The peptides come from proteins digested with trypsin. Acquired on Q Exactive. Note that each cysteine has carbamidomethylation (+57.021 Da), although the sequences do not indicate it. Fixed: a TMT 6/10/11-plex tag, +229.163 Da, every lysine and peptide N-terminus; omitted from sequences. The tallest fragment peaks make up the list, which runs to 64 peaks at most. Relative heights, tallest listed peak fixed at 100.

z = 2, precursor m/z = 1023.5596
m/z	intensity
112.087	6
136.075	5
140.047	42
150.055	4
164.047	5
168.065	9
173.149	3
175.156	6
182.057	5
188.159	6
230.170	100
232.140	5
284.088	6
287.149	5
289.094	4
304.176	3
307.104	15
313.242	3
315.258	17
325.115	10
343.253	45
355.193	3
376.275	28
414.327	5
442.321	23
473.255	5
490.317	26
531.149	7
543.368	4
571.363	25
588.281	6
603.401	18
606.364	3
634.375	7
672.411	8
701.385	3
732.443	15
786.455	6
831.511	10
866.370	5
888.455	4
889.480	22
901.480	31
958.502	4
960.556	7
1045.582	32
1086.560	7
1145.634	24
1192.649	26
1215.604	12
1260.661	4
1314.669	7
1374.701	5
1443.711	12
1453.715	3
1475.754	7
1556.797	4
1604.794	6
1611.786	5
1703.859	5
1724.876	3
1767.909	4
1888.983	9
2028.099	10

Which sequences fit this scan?
- LVETNDGQEVEINK	0.99

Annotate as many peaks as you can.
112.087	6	?
136.075	5	?
140.047	42	?
150.055	4	?
164.047	5	?
168.065	9	?
173.149	3	?
175.156	6	?
182.057	5	?
188.159	6	?
230.170	100	tag ion
232.140	5	?
284.088	6	?
287.149	5	?
289.094	4	?
304.176	3	?
307.104	15	?
313.242	3	?
315.258	17	a1
325.115	10	?
343.253	45	b1
355.193	3	?
376.275	28	y1
414.327	5	a2
442.321	23	b2
473.255	5	?
490.317	26	y2
531.149	7	?
543.368	4	a3
571.363	25	b3
588.281	6	?
603.401	18	y3
606.364	3	?
634.375	7	?
672.411	8	b4
701.385	3	?
732.443	15	y4
786.455	6	b5
831.511	10	y5
866.370	5	?
888.455	4	?
889.480	22	?
901.480	31	b6
958.502	4	b7
960.556	7	y6
1045.582	32	?
1086.560	7	b8
1145.634	24	y8
1192.649	26	?
1215.604	12	b9
1260.661	4	y9
1314.669	7	b10
1374.701	5	y10
1443.711	12	b11
1453.715	3	?
1475.754	7	y11
1556.797	4	b12
1604.794	6	y12
1611.786	5	?
1703.859	5	y13
1724.876	3	?
1767.909	4	?
1888.983	9	?
2028.099	10	?

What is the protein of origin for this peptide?
Uncharacterized protein (NEMVEDRAFT_v1g93924, A7RUG0), residues 55 to 68 (not unique: other genes encoding it, 1).

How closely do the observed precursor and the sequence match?
Calculated m/z: 1023.5596; error: 0.0 ppm.

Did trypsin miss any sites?
No missed sites.

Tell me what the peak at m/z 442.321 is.
That's b2 at m/z 442.321, in other words the first 2 residues (LV), charge 1+.